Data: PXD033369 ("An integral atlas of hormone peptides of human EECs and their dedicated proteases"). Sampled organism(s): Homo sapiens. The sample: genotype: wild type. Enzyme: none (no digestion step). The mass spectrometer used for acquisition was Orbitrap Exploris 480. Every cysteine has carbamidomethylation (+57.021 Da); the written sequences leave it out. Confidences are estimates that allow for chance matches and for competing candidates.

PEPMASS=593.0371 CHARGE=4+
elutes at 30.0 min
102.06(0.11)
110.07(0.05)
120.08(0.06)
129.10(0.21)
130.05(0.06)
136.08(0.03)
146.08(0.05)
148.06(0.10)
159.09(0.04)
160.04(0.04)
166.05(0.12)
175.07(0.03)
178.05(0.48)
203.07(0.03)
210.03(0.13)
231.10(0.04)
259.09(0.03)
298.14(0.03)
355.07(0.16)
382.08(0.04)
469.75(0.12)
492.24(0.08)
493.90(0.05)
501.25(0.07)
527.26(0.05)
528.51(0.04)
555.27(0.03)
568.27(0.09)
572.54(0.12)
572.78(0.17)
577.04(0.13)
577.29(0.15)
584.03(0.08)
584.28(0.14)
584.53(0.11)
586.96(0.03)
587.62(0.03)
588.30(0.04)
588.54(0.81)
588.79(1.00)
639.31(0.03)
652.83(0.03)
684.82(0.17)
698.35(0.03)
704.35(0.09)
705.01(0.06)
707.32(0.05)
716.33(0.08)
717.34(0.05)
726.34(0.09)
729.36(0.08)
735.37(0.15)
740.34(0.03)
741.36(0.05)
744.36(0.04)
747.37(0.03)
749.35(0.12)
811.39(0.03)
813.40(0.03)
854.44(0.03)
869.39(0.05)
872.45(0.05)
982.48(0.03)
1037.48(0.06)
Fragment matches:
y1	166.05
y7^2	469.75
y8^2	527.26
y10^2	684.82
y11^2	749.35
y16^3	704.35
y16^4	528.51
y17^3	747.37
b2	259.09
b6	744.36
b7	872.45
b8^2	501.25
b11^2	716.33
b17^3	735.37
y10-64^2	652.83
y11-18^2	740.34
b5-18	639.31
b6-18	726.34
b7-18	854.44
b8-18^2	492.24
b11-18^2	707.32
a1	102.06
a2	231.10
p-64^4	577.04
p-18^4	588.54
p-17^4	588.79
int DS-28	175.07
int DS	203.07
imm W	159.09
p-64^4 iso1	577.29
Top hit: EEERLSKEWEDSKRWSKM[Oxidation]
ID confidence: good, 90%
Mods: oxidation on M18
Elemental formula: C101H157N29O35S
Calculated monoisotopic mass: 2368.1118 Da
Matched intensity: 58%
Backbone bonds with an ion: 8 of 17
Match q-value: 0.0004
Source protein: Chromogranin-A (CHGA, P10645)
Position in protein: 328-345
Precursor neutral mass: 2368.119 Da
Order taken from the database: E3-S6, W9-E10, S12-K17